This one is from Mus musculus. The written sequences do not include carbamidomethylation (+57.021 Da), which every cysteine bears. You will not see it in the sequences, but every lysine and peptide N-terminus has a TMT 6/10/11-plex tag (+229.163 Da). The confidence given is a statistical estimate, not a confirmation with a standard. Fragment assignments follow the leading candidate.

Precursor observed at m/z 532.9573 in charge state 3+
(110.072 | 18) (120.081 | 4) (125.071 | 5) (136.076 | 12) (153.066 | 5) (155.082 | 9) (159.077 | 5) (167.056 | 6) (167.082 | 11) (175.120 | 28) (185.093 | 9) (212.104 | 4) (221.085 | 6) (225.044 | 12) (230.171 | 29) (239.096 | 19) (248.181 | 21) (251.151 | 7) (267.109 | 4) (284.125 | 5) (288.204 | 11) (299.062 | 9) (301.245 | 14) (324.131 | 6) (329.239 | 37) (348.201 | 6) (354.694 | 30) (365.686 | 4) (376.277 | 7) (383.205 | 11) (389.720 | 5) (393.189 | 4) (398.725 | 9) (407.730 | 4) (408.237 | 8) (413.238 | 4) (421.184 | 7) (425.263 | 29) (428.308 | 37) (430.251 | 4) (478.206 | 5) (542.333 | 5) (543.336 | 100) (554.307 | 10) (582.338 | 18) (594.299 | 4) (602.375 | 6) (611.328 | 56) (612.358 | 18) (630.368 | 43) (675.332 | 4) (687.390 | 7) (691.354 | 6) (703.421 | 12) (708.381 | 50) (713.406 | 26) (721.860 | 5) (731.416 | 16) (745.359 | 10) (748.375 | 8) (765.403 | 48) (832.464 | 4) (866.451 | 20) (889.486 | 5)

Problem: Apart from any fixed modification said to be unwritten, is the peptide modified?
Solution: Yes, this peptide has deamidation on N3.

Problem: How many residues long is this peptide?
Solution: It contains 13 residues.

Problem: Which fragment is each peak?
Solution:
543.336: b3
611.328: y5
708.381: y6
765.403: y7
630.368: b4
329.239: b1
428.308: b2
354.694: y6^2
230.171: cleaved tag
425.263: y3
175.120: y1
713.406: b5-H2O
866.451: y8
110.072: Imm-H
612.358: b4-H2O
731.416: b5
301.245: a1
703.421: a5
383.205: y7^2
288.204: y2
554.307: y4
155.082: int GP
408.237: y3-NH3
748.375: y7-NH3
251.151: int HL
421.184: int PGEH
691.354: y6-NH3
602.375: a4
324.131: int GEH
284.125: int PGE
889.486: b7
159.077: int TG
594.299: y5-NH3
832.464: b6
267.109: int EH
212.104: int GPG

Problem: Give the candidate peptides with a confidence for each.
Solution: VVN[Deamidated]STTGPGEHLR [99%]